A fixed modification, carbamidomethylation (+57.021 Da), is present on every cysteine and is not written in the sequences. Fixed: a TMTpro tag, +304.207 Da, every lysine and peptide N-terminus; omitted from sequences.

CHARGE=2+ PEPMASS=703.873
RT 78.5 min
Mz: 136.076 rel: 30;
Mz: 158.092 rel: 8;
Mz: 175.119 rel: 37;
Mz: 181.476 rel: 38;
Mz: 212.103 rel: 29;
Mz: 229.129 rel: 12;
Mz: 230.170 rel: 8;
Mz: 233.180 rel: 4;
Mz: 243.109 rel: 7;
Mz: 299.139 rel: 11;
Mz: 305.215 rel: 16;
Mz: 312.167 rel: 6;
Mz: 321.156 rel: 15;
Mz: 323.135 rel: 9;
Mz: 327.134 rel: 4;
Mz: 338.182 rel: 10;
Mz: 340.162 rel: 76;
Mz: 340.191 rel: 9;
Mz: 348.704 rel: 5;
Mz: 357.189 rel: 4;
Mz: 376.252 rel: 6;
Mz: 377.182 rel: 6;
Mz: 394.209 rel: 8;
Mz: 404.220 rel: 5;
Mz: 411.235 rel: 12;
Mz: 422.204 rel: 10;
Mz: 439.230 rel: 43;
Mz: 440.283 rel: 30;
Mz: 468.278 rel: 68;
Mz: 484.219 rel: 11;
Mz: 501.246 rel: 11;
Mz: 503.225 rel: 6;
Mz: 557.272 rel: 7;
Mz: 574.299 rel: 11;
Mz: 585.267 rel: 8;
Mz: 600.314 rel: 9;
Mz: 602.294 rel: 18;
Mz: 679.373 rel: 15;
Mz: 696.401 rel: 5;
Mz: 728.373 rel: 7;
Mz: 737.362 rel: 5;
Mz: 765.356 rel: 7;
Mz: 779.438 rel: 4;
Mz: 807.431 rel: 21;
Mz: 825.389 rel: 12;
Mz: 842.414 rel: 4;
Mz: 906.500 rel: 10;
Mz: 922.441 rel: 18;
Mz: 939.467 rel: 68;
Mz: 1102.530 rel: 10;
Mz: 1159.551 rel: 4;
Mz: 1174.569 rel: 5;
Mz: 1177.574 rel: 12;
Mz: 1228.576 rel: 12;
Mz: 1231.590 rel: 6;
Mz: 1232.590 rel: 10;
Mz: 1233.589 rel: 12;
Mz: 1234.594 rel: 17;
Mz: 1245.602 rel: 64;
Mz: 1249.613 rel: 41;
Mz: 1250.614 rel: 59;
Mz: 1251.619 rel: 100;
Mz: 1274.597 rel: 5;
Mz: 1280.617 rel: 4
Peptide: YPNQVYYR [99%]
Elemental formula: C60[13C]7H96N14[15N]2O17; Calculated mass: 1405.7315 Da; Intensity explained: 48%; Cleavages seen: 7 of 7; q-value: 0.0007; Order taken from the database: none
Peak assignments: 136.076 is Imm-Y | 158.092 is y1-17 | 175.119 is y1 | 305.215 is intact tag | 321.156 is y2-17 | 338.182 is y2 | 340.162 is internal PNQ | 439.230 is internal PNQV | 440.283 is a1 | 468.278 is b1 | 484.219 is y3-17 | 501.246 is y3 | 600.314 is y4 | 602.294 is internal PNQVY | 679.373 is b3 | 728.373 is y5 | 765.356 is internal PNQVYY | 779.438 is a4 | 807.431 is b4 | 825.389 is y6-17 | 842.414 is y6 | 906.500 is b5 | 922.441 is y7-17 | 939.467 is y7

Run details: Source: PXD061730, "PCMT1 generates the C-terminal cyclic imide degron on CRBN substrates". Species listed for the study: Homo sapiens and Mus musculus. The peptides result from digestion with trypsin. Which instrument and fragmentation? Orbitrap Eclipse and HCD.